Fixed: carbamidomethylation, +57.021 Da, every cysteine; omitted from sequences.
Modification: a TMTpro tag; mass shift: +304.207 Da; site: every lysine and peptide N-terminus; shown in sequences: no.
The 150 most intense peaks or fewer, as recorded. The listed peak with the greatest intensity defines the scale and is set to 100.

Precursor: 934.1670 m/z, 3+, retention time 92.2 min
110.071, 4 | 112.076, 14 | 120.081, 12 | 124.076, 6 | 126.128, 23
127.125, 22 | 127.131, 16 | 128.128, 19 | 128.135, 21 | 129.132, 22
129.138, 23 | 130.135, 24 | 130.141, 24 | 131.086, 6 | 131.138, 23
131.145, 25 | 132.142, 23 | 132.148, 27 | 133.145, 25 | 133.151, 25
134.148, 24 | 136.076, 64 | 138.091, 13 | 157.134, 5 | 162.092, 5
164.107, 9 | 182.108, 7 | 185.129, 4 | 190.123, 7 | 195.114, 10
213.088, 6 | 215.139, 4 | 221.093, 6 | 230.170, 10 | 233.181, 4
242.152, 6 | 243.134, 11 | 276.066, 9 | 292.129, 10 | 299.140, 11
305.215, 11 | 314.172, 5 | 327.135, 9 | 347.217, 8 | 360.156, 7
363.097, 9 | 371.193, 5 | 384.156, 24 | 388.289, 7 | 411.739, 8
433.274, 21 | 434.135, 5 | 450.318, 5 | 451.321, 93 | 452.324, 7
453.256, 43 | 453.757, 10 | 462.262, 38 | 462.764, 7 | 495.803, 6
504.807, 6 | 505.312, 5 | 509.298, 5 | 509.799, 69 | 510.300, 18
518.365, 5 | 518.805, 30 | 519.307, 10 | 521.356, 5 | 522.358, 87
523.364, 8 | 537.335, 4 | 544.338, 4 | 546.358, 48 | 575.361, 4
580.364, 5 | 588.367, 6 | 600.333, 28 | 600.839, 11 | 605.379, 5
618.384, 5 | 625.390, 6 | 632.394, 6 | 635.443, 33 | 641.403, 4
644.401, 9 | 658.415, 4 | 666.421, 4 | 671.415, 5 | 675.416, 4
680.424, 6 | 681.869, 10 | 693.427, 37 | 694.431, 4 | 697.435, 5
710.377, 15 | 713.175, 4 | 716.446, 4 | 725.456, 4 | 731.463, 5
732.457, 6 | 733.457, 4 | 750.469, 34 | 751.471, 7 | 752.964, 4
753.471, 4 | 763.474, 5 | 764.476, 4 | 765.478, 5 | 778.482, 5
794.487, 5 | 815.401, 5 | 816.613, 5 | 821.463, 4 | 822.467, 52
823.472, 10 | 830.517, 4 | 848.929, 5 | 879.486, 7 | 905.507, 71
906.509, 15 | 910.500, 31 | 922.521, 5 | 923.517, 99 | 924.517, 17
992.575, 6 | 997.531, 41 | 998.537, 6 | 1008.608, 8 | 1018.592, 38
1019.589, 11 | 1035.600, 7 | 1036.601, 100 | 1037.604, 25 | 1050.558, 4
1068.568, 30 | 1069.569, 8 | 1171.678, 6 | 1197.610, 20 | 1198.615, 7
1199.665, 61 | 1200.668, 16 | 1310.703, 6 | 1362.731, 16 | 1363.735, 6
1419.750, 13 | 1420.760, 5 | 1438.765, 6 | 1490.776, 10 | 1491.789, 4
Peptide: QIFETIYYGALEASCDLAK
Estimated probability: 99%
Chemical formula: C115[13C]14H200N24[15N]4O38S | Calculated mass: 2799.4650 Da | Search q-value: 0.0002 | From protein: Ribonucleoside-diphosphate reductase large subunit (RRM1, P23921) | Protein positions: 530-548 | Measured neutral mass: 2799.479 Da
Annotated peaks:
m/z 120.081: F immonium
m/z 126.128: tag reporter
m/z 127.125: tag reporter
m/z 127.131: tag reporter
m/z 128.128: tag reporter
m/z 128.135: tag reporter
m/z 129.132: tag reporter
m/z 129.138: tag reporter
m/z 130.135: tag reporter
m/z 130.141: tag reporter
m/z 131.138: tag reporter
m/z 131.145: tag reporter
m/z 132.142: tag reporter
m/z 132.148: tag reporter
m/z 133.145: tag reporter
m/z 133.151: tag reporter
m/z 134.148: tag reporter
m/z 136.076: Y immonium
m/z 157.134: internal AL-CO
m/z 185.129: internal AL
m/z 215.139: internal TI
m/z 221.093: internal YG
m/z 242.152: internal GAL
m/z 243.134: internal LE
m/z 276.066: internal CD
m/z 292.129: internal YGA
m/z 299.140: internal YY-CO
m/z 305.215: intact tag
m/z 314.172: internal ALE
m/z 327.135: internal YY
m/z 363.097: internal SCD
m/z 371.193: internal GALE
m/z 384.156: internal YYG
m/z 433.274: b1
m/z 434.135: internal ASCD
m/z 451.321: y1
m/z 452.324: y1 isotope
m/z 518.365: a2
m/z 522.358: y2
m/z 523.364: y2 isotope
m/z 546.358: b2
m/z 635.443: y3
m/z 675.416: b3-H2O
m/z 693.427: b3
m/z 694.431: b3 isotope
m/z 732.457: y4-H2O
m/z 733.457: y4-H2O isotope
m/z 750.469: y4
m/z 751.471: y4 isotope
m/z 822.467: b4
m/z 823.472: b4 isotope
m/z 905.507: b5-H2O
m/z 906.509: b5-H2O isotope
m/z 910.500: y5
m/z 923.517: b5
m/z 924.517: b5 isotope
m/z 997.531: y6
m/z 998.537: y6 isotope
m/z 1008.608: a6
m/z 1018.592: b6-H2O
m/z 1019.589: b6-H2O isotope
m/z 1036.601: b6
m/z 1037.604: b6 isotope
m/z 1050.558: y7-H2O
m/z 1068.568: y7
m/z 1069.569: y7 isotope
m/z 1197.610: y8
m/z 1198.615: y8 isotope
m/z 1199.665: b7
m/z 1200.668: b7 isotope
m/z 1310.703: y9
m/z 1362.731: b8
m/z 1363.735: b8 isotope
m/z 1419.750: b9
m/z 1420.760: b9 isotope
m/z 1438.765: y11
m/z 1490.776: b10
m/z 1491.789: b10 isotope

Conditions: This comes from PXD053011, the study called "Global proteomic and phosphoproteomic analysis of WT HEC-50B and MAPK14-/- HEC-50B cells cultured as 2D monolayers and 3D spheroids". The sample derives from Homo sapiens. The sample: strain: HEC-50B; material: cells; time: 12 days culture; extract: phosphopeptides (Fe-NTA enrichment); mixed conditions: wild type and MAPK14 knockout, 2D monolayer and 3D spheroid; fraction: 3. Proteins were subjected to digestion with trypsin. The mass spectrometer used was Orbitrap Exploris 480, with HCD as the fragmentation method.